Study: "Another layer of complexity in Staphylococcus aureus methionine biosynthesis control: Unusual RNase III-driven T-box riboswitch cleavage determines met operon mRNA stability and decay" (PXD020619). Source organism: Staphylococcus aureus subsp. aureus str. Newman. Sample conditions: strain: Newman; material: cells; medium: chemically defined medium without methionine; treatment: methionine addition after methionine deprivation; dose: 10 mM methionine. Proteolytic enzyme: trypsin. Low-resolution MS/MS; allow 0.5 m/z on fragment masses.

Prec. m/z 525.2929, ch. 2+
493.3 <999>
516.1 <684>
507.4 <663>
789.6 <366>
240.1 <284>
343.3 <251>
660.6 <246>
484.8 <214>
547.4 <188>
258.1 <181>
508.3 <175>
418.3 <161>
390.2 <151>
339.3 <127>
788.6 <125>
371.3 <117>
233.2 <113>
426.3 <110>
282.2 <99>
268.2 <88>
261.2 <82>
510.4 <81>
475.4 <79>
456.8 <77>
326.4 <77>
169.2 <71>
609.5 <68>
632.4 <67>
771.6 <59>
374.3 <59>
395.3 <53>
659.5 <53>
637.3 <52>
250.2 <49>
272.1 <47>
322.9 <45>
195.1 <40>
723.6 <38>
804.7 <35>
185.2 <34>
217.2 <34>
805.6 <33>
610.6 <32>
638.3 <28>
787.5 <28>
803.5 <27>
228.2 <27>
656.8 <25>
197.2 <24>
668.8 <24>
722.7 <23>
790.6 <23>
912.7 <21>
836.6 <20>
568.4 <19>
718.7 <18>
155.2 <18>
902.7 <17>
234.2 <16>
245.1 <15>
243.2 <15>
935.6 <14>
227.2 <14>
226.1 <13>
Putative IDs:
- M[Oxidation]IEIEK[Label:13C(6)15N(2)]PR[Label:13C(6)15N(4)] [0.99]
Mods: oxidation on M1, a heavy SILAC label on K6 and a heavy SILAC label on R8
Theoretical neutral mass: 1048.5706 Da
Intensity explained: 34%
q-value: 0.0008
Protein match: DNA-directed RNA polymerase subunit alpha (rpoA, A6QJ66)
Residues whose order the peaks leave open: M1-I2
Assignments: 185.2 (y1+), 282.2 (y2+), 418.3 (y3+), 547.4 (y4+), 660.6 (y5+), 789.6 (y6+), 395.3 (y6++), 261.2 (b2+), 390.2 (b3+), 632.4 (b5+), 771.6 (y6-H2O+), 233.2 (a2+), 475.4 (a4+), 516.1 (parent-H2O++), 790.6 (y6+ M+1)